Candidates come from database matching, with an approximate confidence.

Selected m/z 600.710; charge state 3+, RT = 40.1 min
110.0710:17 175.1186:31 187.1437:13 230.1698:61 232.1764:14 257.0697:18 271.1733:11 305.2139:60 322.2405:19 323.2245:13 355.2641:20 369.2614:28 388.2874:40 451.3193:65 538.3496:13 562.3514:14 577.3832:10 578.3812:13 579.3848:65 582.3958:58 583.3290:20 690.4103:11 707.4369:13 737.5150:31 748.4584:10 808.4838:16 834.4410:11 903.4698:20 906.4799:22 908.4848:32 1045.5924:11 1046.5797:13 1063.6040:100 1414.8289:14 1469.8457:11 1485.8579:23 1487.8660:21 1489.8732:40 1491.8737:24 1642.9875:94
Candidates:
- (+304.21)-K(+304.21)PSATQQK(+304.21): confident
Molecular formula: C61[13C]21H141N15[15N]6O22
Theoretical neutral mass: 1799.1087 Da
Bond coverage: 4 of 7
Source protein: Ubiquitin-conjugating enzyme E2 E3 (Ube2e3, P52483)
Protein positions: 39-46
Residues whose order the peaks leave open: P2-A4
Labelled peaks: y1 451.32, y3 707.44, y4 808.48, y7 1063.60, b1 737.52, b1^2+ 369.26, y2-17 562.35, y3-17 690.41, y7-18 1045.59, y7-17 1046.58, intact tag 305.21

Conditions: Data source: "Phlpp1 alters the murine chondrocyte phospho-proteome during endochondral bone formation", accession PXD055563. Derived from Mus musculus. Enzymatic digestion was performed using trypsin. Spectrometer: Orbitrap Fusion Lumos.